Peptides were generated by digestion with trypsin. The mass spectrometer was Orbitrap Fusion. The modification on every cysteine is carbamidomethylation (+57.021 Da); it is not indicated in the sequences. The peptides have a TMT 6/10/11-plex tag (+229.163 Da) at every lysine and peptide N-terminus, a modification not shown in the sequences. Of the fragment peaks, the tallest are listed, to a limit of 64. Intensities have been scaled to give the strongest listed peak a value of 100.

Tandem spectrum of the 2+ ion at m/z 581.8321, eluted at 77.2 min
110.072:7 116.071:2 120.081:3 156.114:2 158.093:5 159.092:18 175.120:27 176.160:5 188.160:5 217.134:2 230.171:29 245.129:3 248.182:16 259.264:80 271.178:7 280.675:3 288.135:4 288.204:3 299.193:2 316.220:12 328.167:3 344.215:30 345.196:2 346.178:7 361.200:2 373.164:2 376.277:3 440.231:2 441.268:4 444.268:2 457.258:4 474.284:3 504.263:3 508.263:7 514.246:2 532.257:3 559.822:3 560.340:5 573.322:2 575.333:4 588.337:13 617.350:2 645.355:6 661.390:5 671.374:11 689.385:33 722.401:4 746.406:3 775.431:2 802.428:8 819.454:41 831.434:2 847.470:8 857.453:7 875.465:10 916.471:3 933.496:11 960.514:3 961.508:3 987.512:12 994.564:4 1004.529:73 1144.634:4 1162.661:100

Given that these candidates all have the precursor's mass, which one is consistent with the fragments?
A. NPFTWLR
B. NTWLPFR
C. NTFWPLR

Which one? A, NPFTWLR.

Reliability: near certain
Fragment ions:
175.12: y1
288.20: y2
474.28: y3
575.33: y4
722.40: y5
819.45: y6
344.22: b1
441.27: b2
588.34: b3
689.39: b4
875.47: b5
158.09: y1-NH3
271.18: y2-NH3
457.26: y3-NH3
802.43: y6-NH3
671.37: b4-H2O
857.45: b5-H2O
316.22: a1
560.34: a3
661.39: a4
847.47: a5
573.32: precursor-NH3²⁺
1162.66: precursor
328.17: int(PFT-H2O)
346.18: int(PFT)
532.26: int(PFTW)
120.08: imm(F)
159.09: imm(W)
230.17: tag ion